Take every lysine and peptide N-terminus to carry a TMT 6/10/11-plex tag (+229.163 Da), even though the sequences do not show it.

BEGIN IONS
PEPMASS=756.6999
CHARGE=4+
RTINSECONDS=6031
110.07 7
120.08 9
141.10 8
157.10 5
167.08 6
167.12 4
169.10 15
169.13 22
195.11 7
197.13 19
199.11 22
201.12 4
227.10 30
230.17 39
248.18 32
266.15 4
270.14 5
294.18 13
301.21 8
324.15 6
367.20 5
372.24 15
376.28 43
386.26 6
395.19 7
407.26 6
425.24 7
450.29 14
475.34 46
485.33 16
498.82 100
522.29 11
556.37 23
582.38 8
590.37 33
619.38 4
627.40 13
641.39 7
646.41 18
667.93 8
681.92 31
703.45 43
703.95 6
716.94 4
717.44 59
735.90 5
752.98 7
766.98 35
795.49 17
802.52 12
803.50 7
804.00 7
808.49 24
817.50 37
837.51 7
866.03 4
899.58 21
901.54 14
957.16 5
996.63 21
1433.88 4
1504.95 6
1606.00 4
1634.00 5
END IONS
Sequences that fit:
1) GVAGALRPLVQAAVTPAPEPPVLDVK 0.98
Calculated mass: 3022.7949 Da | Bond coverage: 16 of 25 | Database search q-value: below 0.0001 | Precursor neutral mass: 3022.770 Da | Stretches of unproven order: G1-V2, A3-V10, P18-E19
Fragment annotation:
mz,ion
498.82,y7++
717.44,b13++
475.34,y2
703.45,y4
376.28,y1
230.17,cleaved tag
817.50,b15++
766.98,b14++
590.37,y3
681.92,b12++
227.10,int PE
808.49,b15-H2O++
169.13,int PV-CO
199.11,int TP
899.58,y6
996.63,y7
197.13,int PV
646.41,b11++
169.10,int PA
901.54,b17++
450.29,y6++
294.18,int PPV
802.52,y5
522.29,int PPVLD
582.38,b10++
141.10,int PA-CO
195.11,int PP
395.19,int PAPE
425.24,int PVLD
407.26,int PPVL
386.26,b2
324.15,int PEP
367.20,int TPAP
270.14,int TPA
1634.00,b15
167.12,int PP-CO
1606.00,a15
201.12,int VT
866.03,b16++
1433.88,b13
266.15,int PAP

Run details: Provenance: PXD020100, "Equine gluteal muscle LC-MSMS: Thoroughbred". The sample derives from Equus caballus. Enzyme used for proteolysis: trypsin. Tandem mass spectra were obtained on Q Exactive HF.